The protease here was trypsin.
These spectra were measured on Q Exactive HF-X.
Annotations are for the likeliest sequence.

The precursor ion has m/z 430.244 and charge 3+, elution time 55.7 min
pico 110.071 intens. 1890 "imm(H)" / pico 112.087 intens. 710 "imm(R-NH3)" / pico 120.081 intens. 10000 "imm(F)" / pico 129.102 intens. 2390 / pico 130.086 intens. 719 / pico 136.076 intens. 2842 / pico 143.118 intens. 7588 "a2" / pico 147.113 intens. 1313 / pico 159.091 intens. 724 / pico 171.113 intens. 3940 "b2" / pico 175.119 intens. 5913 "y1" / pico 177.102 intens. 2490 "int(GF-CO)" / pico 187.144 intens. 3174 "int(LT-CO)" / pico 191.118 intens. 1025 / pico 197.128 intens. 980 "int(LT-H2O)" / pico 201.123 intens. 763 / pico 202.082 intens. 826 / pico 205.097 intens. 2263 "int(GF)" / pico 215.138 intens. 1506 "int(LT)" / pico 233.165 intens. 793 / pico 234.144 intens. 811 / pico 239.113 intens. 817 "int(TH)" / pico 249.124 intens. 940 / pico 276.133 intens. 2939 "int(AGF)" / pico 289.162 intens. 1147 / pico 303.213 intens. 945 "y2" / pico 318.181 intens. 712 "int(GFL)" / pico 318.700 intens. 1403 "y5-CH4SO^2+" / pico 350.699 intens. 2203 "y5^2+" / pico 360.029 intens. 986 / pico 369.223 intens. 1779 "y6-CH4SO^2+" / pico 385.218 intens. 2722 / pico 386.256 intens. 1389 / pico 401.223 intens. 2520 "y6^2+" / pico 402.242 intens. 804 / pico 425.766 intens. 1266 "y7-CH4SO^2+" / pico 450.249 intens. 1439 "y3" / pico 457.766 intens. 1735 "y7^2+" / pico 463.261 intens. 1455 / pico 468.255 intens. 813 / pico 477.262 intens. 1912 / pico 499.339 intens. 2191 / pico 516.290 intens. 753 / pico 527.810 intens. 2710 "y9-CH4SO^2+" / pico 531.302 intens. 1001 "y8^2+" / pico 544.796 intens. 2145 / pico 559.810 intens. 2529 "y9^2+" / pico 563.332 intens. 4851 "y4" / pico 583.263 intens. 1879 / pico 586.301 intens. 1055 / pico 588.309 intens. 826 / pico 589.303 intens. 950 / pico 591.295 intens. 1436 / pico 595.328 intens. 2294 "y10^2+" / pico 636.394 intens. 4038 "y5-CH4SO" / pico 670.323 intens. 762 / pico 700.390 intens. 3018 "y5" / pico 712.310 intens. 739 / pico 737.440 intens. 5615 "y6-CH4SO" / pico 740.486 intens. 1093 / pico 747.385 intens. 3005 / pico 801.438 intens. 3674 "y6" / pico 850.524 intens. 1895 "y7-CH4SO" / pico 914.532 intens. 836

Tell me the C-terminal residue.
Arginine, symbol R.

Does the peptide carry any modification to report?
Yes; oxidation on M9.

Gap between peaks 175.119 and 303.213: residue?
The difference is 128.094, which corresponds to lysine (K), residue mass 128.095.

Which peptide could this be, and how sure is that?
VAGFLTHLM[+15.9949]KR, probability 0.99

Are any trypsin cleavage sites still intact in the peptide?
The number of missed sites is 1: after K10.

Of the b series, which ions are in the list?
b2.